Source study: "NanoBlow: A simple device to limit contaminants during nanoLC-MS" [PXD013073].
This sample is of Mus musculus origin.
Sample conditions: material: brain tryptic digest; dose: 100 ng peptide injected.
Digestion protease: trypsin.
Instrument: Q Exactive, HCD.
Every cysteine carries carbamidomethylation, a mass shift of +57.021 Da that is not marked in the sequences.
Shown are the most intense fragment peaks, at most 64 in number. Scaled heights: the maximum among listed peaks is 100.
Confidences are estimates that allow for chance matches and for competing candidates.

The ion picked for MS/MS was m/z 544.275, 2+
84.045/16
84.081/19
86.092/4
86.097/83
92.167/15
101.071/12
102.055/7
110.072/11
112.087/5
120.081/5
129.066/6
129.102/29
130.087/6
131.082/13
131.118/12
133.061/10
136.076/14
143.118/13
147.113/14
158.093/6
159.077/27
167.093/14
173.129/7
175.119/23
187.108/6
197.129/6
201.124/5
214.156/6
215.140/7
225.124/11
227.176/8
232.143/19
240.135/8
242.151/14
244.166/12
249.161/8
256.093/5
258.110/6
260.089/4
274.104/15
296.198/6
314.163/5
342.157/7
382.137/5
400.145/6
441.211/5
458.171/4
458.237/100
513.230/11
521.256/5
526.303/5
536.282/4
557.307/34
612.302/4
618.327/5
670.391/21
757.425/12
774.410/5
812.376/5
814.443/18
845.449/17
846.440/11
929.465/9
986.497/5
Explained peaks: y1 at 175.119, y6 at 757.425, y7 at 814.443, y8 at 929.465, y9 at 986.497, b2 at 159.077, b3 at 274.104, y1-NH3 at 158.093, b3-H2O at 256.093, a2 at 131.082, imm Q-NH3 at 84.045, imm K-NH3 at 84.081, imm Q at 101.071, imm R-NH3 at 112.087
Peptide: TGDGQTPQKR (0.90)
Mods: none
Calculated monoisotopic mass: 1086.5418 Da
Intensity explained: 23%
Backbone bonds with an ion: 5 of 9
Protein match: Sodium/mannose cotransporter SLC5A10 (Slc5a10, Q5SWY8)
Position in protein: 561-570
Taxon: Mus musculus
Observed mass: 1086.535 Da
Order not shown by the fragments: Q5-K9